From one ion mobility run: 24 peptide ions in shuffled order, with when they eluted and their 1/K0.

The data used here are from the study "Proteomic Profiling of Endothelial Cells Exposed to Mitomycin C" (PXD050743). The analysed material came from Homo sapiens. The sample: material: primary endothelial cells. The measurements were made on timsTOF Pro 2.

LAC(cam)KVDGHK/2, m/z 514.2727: 5.6 min, 1/K0 0.830
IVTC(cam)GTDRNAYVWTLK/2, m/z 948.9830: 32.4 min, 1/K0 1.150
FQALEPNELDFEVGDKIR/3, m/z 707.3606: 47.1 min, 1/K0 0.969
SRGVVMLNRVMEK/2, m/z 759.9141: 20.0 min, 1/K0 1.042
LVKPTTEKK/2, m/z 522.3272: 5.9 min, 1/K0 0.836
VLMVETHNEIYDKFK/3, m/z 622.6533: 30.1 min, 1/K0 0.864
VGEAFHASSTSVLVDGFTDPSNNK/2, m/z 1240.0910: 39.7 min, 1/K0 1.238
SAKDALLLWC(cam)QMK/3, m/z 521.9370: 43.0 min, 1/K0 0.816
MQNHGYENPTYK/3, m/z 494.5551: 8.8 min, 1/K0 0.758
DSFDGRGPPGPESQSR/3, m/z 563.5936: 11.9 min, 1/K0 0.735
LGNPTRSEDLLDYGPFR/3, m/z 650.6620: 43.2 min, 1/K0 0.832
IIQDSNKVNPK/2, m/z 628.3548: 7.8 min, 1/K0 0.963
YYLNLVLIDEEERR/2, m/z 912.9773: 47.6 min, 1/K0 1.160
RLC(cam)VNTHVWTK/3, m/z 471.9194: 17.8 min, 1/K0 0.756
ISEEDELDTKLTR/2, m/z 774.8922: 19.9 min, 1/K0 1.039
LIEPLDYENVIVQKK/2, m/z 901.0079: 42.8 min, 1/K0 1.135
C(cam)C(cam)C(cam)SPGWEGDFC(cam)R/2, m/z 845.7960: 24.3 min, 1/K0 1.011
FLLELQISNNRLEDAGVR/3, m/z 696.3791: 50.0 min, 1/K0 0.913
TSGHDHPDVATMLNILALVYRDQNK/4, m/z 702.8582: 59.6 min, 1/K0 0.963
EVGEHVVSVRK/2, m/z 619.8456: 8.7 min, 1/K0 0.901
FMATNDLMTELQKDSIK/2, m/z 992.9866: 47.0 min, 1/K0 1.218
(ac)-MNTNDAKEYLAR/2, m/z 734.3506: 25.8 min, 1/K0 1.032
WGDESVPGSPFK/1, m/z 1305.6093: 31.7 min, 1/K0 1.538
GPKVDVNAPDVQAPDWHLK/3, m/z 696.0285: 33.6 min, 1/K0 0.956